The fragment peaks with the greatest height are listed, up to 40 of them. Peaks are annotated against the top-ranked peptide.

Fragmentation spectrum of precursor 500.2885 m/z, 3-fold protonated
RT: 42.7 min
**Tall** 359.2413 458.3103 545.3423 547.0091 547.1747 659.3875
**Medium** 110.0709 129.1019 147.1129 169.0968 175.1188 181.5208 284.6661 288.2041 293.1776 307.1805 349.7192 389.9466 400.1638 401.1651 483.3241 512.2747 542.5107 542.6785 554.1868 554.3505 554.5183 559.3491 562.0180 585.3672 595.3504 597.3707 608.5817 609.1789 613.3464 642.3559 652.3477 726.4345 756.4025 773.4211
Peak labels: imm. H (110.0709), y1 (175.1188), y2 (288.2041), b5 2+ (307.1805), y3 (359.2413), y4 (458.3103), b9-H2O 2+ (512.2747), y5 (545.3423), b5 (613.3464), y6-NH3 (642.3559), y6 (659.3875), b6 (726.4345), y7-NH3 (756.4025), y7 (773.4211)
Match: KFHSLLNNSVALR - 99%
Modified residues: none | Calculated monoisotopic mass: 1497.8416 Da | Intensity explained: 49% | Backbone bonds with an ion: 8 of 12 | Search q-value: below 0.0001 | Source protein: Peroxiredoxin PRX3 (PRX3, A0A125YZK4) | Residues: 197-209 | Protein's organism: Toxoplasma gondii | Measured neutral mass: 1497.844 Da | Stretches of unproven order: K1-L5

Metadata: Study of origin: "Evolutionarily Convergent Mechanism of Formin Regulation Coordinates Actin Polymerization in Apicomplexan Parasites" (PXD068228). Taxonomy: Toxoplasma gondii ME49. Experimental condition: strain: ME49; extract: in-gel tryptic digest. The digestion used trypsin. Spectra from Orbitrap Eclipse.